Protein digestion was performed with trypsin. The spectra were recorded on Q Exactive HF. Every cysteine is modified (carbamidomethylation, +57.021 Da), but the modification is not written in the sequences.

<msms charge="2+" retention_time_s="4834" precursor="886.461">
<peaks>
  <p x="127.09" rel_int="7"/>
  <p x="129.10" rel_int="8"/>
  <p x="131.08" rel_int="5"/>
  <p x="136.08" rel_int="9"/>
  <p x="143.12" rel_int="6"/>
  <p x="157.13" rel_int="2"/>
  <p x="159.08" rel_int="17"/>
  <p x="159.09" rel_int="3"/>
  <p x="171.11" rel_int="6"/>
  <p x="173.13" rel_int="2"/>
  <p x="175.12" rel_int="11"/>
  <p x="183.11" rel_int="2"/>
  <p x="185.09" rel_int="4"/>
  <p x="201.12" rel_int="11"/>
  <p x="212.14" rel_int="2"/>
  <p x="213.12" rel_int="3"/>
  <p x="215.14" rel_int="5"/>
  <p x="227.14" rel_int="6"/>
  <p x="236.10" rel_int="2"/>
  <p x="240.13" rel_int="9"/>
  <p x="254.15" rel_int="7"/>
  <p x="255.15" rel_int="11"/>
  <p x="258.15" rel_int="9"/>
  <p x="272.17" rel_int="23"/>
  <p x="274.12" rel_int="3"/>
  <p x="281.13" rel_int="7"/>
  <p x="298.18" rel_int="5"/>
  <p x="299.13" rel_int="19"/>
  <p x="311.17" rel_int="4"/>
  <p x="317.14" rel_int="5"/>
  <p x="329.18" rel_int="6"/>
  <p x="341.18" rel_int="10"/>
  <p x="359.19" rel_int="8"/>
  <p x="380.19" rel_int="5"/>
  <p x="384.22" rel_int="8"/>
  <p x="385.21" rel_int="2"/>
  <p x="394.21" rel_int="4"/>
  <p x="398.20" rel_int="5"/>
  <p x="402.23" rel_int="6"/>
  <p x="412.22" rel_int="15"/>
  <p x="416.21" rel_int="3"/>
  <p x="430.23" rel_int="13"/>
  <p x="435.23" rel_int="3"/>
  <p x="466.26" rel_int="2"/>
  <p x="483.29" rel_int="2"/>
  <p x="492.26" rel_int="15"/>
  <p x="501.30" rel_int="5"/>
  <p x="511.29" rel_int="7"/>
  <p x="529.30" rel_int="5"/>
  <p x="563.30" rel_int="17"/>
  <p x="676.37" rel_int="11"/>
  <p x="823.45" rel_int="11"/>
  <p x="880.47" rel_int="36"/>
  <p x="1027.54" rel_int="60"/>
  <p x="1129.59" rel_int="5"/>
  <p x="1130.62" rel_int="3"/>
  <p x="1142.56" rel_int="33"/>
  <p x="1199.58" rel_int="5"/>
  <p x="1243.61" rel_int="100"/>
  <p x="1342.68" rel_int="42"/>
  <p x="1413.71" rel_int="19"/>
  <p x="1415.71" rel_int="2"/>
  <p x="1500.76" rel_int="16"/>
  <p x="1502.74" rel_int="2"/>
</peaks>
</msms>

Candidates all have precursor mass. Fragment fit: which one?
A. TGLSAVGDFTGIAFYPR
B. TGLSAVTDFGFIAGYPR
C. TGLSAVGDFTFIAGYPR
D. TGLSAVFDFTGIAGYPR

B
Matches among the b and y ions: 12 for A, 18 for B, 15 for C and 14 for D.

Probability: 0.90
Annotated peaks: y1 = 175.12, y2 = 272.17, y3 = 435.23, y4 = 492.26, y5 = 563.30, y6 = 676.37, y7 = 823.45, y8 = 880.47, y9 = 1027.54, y10 = 1142.56, y11 = 1243.61, y12 = 1342.68, y13 = 1413.71, b2 = 159.08, b4 = 359.19, b5 = 430.23, b6 = 529.30, b15 = 1500.76, y2-NH3 = 255.15, b3-H2O = 254.15, b4-H2O = 341.18, b5-H2O = 412.22, b6-H2O = 511.29, a2 = 131.08, a5 = 402.23, a6 = 501.30, int GL-CO = 143.12, int GL = 171.11, int LS-CO = 173.13, int LS-H2O = 183.11, int LS = 201.12, int GLS-H2O = 240.13, int GLS = 258.15, int GLSA = 329.18, imm Y = 136.08